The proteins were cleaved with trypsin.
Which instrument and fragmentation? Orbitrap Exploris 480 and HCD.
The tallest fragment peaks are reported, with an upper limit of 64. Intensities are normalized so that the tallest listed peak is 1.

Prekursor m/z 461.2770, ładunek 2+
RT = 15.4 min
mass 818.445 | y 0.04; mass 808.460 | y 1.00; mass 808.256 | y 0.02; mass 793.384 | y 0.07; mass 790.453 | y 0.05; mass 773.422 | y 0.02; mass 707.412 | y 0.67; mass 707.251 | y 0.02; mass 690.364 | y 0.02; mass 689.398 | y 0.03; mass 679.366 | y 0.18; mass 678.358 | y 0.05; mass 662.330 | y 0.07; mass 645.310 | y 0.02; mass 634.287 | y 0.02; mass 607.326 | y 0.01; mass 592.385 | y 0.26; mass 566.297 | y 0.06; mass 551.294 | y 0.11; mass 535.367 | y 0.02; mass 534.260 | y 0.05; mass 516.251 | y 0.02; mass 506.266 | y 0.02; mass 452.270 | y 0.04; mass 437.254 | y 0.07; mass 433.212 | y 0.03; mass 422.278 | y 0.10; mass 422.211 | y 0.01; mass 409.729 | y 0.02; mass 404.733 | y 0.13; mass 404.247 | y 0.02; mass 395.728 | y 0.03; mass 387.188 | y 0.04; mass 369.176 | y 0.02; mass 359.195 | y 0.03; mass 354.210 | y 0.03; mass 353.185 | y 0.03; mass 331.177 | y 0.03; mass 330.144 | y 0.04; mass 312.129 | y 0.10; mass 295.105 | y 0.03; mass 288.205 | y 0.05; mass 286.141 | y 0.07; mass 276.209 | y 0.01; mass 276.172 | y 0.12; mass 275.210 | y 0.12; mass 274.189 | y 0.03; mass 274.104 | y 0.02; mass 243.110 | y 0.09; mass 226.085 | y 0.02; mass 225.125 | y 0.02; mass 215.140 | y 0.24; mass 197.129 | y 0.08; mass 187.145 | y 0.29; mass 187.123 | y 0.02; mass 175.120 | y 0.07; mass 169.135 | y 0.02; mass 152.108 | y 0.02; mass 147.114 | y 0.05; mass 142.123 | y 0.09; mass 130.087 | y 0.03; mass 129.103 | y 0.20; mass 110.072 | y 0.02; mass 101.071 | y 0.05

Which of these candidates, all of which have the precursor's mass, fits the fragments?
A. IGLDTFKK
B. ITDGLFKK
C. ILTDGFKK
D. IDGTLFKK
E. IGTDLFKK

Choice B, ITDGLFKK. How many b and y ions does each candidate match? 5 for A, 11 for B, 5 for C, 8 for D and 7 for E.

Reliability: 0.99
Peak assignments:
808.460: y7
707.412: y6
187.145: a2
592.385: y5
215.140: b2
129.103: y1-H2O
404.733: y7++
276.172: internal-FK
275.210: y2
422.278: y3
197.129: b2-H2O
286.141: internal-DGL
790.453: y7-H2O
147.114: y1
452.270: precursor-H2O++
387.188: b4
354.210: y6++
395.728: y7-H2O++
689.398: y6-H2O
359.195: a4
130.087: y1-NH3
433.212: internal-DGLF
274.104: internal-TDG
535.367: y4
369.176: b4-H2O